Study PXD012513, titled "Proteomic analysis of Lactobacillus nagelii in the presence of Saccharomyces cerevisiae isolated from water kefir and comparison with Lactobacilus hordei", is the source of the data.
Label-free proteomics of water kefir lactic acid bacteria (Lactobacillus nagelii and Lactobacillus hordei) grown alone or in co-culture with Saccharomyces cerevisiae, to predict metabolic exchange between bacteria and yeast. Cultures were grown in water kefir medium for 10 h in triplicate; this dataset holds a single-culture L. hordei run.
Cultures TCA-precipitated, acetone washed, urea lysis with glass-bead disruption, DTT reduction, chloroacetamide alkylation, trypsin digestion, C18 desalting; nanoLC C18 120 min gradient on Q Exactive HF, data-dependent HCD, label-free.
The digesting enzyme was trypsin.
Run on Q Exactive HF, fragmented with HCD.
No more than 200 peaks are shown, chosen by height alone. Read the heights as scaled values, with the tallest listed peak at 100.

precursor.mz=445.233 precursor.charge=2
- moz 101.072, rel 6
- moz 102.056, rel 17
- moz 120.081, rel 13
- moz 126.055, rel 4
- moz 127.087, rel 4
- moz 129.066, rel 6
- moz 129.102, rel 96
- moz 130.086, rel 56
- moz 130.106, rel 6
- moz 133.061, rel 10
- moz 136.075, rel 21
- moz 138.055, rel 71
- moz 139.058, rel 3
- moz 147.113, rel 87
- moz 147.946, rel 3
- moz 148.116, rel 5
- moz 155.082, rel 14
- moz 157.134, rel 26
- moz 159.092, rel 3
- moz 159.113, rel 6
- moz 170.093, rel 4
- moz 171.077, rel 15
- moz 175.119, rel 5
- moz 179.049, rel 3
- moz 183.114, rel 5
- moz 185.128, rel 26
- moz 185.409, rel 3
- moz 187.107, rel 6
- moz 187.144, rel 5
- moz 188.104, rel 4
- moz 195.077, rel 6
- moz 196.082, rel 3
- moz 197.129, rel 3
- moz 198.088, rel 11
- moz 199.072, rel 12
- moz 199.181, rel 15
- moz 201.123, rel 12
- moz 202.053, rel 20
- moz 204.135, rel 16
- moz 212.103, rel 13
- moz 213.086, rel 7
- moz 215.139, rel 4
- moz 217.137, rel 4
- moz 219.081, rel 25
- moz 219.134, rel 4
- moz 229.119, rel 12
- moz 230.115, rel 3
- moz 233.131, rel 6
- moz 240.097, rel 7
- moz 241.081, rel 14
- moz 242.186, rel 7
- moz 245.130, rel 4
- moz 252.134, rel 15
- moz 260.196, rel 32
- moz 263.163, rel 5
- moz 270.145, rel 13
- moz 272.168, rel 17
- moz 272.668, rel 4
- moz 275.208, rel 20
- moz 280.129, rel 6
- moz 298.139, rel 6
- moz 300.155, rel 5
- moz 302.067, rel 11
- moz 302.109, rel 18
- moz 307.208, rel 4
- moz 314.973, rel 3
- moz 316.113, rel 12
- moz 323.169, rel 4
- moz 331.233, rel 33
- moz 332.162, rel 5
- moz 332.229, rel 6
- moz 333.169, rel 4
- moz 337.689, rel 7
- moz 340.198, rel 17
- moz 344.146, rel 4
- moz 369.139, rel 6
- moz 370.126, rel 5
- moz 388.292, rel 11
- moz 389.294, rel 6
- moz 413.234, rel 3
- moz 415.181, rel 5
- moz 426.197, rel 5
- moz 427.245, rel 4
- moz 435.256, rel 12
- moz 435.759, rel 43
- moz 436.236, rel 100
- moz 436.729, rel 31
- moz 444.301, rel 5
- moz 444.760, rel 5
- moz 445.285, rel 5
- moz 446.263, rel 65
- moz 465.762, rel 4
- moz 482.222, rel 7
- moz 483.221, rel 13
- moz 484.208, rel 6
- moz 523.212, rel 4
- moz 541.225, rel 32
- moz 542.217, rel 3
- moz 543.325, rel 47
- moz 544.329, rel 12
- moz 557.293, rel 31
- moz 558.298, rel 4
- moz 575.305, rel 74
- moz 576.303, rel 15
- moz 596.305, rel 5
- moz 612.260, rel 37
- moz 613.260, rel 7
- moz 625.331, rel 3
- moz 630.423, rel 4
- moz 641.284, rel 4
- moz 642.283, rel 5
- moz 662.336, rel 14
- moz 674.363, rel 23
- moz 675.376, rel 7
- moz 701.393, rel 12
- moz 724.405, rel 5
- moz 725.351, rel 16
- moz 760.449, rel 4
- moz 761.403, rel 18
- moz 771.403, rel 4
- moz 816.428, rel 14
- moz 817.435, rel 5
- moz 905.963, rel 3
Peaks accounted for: 147.113 -> y1 +K, 260.196 -> y2 +L, 331.233 -> y3 +A, 575.305 -> y5 +ED, 337.689 -> y6++ +V, 761.403 -> y7 +S, 129.102 -> y1-H2O, 130.086 -> y1-NH3, 242.186 -> y2-H2O, 557.293 -> y5-H2O, 198.088 -> b2-H2O, 199.072 -> b2-NH3, 298.139 -> b3-NH3, 426.197 -> b4-H2O, 541.225 -> b5-H2O, 612.260 -> b6-H2O, 725.351 -> b7-H2O, 101.072 -> a1, 188.104 -> a2, 300.155 -> int(DAL), 316.113 -> int(EDA), 344.146 -> int(VED), 415.181 -> int(VEDA), 102.056 -> E immonium, 130.106 -> y1-H2O M+1, 148.116 -> y1 M+1, 558.298 -> y5-H2O M+1, 576.303 -> y5 M+1, 613.260 -> b6-H2O M+1
Top candidate: QSVEDALK (99%)
Mods: none
Calculated monoisotopic mass: 888.4553 Da
Matched intensity: 37%
Source protein: Oxidoreductase (BSQ49_00865, A0A3Q8CJH6)
Species: Liquorilactobacillus hordei
Measured neutral mass: 888.451 Da